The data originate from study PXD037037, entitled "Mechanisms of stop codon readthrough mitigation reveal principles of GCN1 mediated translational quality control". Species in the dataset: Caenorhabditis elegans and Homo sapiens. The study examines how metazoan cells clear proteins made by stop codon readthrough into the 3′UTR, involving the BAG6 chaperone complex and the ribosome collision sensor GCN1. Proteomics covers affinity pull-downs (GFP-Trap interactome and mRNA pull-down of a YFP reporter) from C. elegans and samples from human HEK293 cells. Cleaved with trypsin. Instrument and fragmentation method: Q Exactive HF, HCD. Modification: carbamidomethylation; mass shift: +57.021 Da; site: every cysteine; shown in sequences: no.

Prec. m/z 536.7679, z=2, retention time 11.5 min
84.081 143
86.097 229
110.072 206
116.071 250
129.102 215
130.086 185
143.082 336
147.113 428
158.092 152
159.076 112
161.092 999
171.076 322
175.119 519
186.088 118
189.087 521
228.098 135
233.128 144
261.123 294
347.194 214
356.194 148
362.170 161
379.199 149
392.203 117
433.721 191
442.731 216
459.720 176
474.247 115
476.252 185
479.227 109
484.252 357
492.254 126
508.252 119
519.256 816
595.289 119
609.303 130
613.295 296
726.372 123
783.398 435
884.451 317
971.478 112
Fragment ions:
  147.11 y1
  347.19 y3
  484.25 y4
  613.30 y5
  726.37 y6
  783.40 y7
  392.20 y7++
  884.45 y8
  442.73 y8++
  971.48 y9
  189.09 b2
  129.10 y1-H2O
  130.09 y1-NH3
  595.29 y5-H2O
  433.72 y8-H2O++
  171.08 b2-H2O
  161.09 a2
  159.08 internal-TG
  84.08 K-NH3 immonium
  86.10 L/I immonium
  110.07 H immonium
First choice: TSTGIEHAEK (99%)
Elemental formula: C44H73N13O18 | Theoretical neutral mass: 1071.5197 Da | Share of listed intensity explained: 58% | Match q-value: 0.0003 | Protein match: NADH dehydrogenase [ubiquinone] flavoprotein 3, mitochondrial (nduv-3, Q95XG6) | Residues: 19-28 | Residues whose order the peaks leave open: A8-E9